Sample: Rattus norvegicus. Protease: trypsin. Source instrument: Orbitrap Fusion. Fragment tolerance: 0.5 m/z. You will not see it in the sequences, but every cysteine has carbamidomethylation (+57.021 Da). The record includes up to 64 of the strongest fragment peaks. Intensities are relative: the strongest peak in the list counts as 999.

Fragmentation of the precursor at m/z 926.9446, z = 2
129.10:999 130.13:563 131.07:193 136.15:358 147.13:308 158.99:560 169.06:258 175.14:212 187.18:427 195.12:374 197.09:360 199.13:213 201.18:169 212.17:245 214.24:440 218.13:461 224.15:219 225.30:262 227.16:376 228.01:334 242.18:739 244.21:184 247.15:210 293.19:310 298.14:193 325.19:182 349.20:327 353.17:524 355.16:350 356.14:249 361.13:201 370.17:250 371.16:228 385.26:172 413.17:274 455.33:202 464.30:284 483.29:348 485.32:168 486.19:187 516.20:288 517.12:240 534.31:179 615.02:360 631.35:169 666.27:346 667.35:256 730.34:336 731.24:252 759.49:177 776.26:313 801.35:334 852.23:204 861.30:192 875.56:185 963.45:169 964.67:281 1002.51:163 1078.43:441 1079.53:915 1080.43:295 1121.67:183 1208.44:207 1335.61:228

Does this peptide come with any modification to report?
Nope.

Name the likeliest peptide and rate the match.
KLQLYEPEWSDDMAK
Est. probability: 0.99
Next best: none close

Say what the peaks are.
y1-H2O (129.10); imm Y (136.15); y1 (147.13); imm W (158.99); y2-NH3 (201.18); a2 (214.24); y2 (218.13); b2-H2O (224.15); b2-NH3 (225.30); b2 (242.18); y3 (349.20); b3-NH3 (353.17); b3 (370.17); a4 (455.33); y4 (464.30); b4 (483.29); y6 (666.27); y7 (852.23); y8-H2O (963.45); y9 (1078.43)